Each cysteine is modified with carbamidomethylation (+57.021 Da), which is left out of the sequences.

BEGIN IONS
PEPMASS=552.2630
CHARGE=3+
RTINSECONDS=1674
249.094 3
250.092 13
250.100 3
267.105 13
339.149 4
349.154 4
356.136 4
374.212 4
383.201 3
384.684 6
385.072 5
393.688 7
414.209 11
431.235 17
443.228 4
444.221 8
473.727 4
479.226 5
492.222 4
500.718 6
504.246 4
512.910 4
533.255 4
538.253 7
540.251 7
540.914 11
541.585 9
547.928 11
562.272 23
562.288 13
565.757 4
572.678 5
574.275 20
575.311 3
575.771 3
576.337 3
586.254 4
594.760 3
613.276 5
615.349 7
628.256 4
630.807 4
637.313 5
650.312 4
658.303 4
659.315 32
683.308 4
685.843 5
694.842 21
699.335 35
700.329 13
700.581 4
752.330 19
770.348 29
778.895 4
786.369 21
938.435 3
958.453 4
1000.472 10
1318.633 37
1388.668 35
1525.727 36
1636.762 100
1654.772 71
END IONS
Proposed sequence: EHAGLFDVSHMGQAR (prob. 0.99)
Modified residues: none
Formula: C70H107N23O22S
Monoisotopic mass: 1653.7682 Da
Mass error: -0.6 ppm
Bonds covered: 12 of 14
Protein: aminomethyltransferase (gcvT, A0A0H3CD57)
Species: Caulobacter vibrioides
Order not shown by the fragments: Q13-R15
Annotated peaks:
precursor	1654.772
y14	1525.727
y6	699.335
y13	1388.668
y12^2+	659.315
b7	770.348
y5	562.272
y7	786.369
y13^2+	694.842
y10^2+	574.275
b7-18	752.330
y4	431.235
b2	267.105
y4-17	414.209
y9	1000.472
y7^2+	393.688
b10-18^2+	538.253
y7-18^2+	384.684
y13-18^2+	685.843
b6-18	637.313
y9-17^2+	492.222
y8^2+	443.228
y10-17^2+	565.757
y11^2+	630.807
y3	374.212
y12-18^2+	650.312
int SHM	356.136
b9-18	938.435
b2-18	249.094

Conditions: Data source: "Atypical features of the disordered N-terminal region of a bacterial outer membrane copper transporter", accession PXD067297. The sample comes from Caulobacter vibrioides NA1000. Experimental condition: strain: NA1000; medium: PYE. The protease used was trypsin. Mass spectrometer: timsTOF Pro.